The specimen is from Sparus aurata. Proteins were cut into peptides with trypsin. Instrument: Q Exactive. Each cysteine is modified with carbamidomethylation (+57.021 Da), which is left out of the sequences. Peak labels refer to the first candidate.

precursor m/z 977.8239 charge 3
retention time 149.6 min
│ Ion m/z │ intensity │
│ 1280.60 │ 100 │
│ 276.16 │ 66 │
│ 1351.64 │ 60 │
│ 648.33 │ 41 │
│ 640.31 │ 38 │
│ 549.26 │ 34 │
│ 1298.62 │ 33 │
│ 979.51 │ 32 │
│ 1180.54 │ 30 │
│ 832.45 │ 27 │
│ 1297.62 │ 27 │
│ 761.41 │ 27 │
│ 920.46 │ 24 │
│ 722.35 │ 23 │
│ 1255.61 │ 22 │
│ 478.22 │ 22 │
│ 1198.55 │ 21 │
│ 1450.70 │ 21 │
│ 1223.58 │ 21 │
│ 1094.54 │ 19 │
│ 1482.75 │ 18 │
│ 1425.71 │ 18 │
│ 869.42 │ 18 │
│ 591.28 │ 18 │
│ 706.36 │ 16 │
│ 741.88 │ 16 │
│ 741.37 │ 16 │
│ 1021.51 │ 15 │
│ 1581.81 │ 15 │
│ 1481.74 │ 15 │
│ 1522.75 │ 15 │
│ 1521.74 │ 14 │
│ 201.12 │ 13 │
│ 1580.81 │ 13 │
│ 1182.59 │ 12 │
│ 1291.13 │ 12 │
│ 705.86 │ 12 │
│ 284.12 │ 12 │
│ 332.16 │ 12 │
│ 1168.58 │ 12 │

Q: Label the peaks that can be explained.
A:
- y2 +TR, 276.16
- y4 +SD, 478.22
- y5 +A, 549.26
- y6 +V, 648.33
- y7 +I, 761.41
- y8 +A, 832.45
- y9 +F, 979.51
- y10 +D, 1094.54
- y11 +E, 1223.58
- y12 +G, 1280.60
- y13 +A, 1351.64
- y14 +V, 1450.70
- y15 +A, 1521.74
- b6, 722.35
- b7 +F, 869.42
- b11, 1198.55
- b12 +V, 1297.62
- b13²⁺ +L, 705.86
- b14 +A, 1481.74
- b14²⁺, 741.37
- b15 +V, 1580.81
- b11-H2O, 1180.54
- b12-H2O²⁺, 640.31
- int(TV), 201.12
- int(FSP), 332.16
- b13²⁺ 13C, 706.36
- b14²⁺ 13C, 741.88
- b12 13C, 1298.62
- b14 13C, 1482.75
- y15 13C, 1522.75
- b15 13C, 1581.81

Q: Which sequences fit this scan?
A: RFSPYAFNGGTVLAVAGEDFAIVASDTR (confidence 0.99)

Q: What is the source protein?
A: Proteasome subunit beta (PSMB1, A0A671U3W2), residues 25 to 52.

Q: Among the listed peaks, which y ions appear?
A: y2, y4, y5, y6, y7, y8, y9, y10, y11, y12, y13, y14 and y15.

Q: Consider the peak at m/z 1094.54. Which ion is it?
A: At m/z 1094.54: y10, corresponding to the last 10 residues (DFAIVASDTR), charge 1+.